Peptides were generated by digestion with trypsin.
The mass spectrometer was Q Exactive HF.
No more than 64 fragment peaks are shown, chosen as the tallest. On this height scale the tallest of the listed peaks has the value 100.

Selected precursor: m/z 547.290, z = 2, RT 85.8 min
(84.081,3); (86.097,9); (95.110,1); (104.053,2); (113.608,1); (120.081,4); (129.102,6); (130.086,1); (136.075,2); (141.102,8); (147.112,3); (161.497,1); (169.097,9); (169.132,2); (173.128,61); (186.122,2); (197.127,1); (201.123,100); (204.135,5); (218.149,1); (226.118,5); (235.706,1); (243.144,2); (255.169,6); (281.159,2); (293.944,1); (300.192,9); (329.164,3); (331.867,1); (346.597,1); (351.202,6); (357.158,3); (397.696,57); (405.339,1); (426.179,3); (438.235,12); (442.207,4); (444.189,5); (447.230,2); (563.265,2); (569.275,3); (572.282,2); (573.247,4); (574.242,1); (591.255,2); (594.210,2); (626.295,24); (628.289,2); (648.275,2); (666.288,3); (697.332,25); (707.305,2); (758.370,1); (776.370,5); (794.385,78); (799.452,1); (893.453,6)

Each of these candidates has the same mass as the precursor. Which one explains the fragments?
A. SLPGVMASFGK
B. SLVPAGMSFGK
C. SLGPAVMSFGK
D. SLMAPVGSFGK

Candidate B, SLVPAGMSFGK. b and y ions matched: 7 for A, 13 for B, 8 for C and 7 for D.

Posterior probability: 99%
Ions assigned: 84.08: imm. K-NH3 | 86.10: imm. L/I | 104.05: imm. M | 120.08: imm. F | 129.10: y1-H2O | 130.09: y1-NH3 | 141.10: internal PA-CO | 147.11: y1 | 169.10: internal PA | 169.13: internal VP-CO | 173.13: a2 | 186.12: y2-H2O | 197.13: internal VP | 201.12: b2 | 204.14: y2 | 226.12: internal PAG | 300.19: b3 | 351.20: y3 | 357.16: internal PAGM | 397.70: y8++ | 438.24: y4 | 444.19: internal PAGMS | 447.23: y9++ | 569.28: y5 | 591.26: internal PAGMSF | 626.30: y6 | 697.33: y7 | 776.37: y8-H2O | 794.39: y8 | 893.45: y9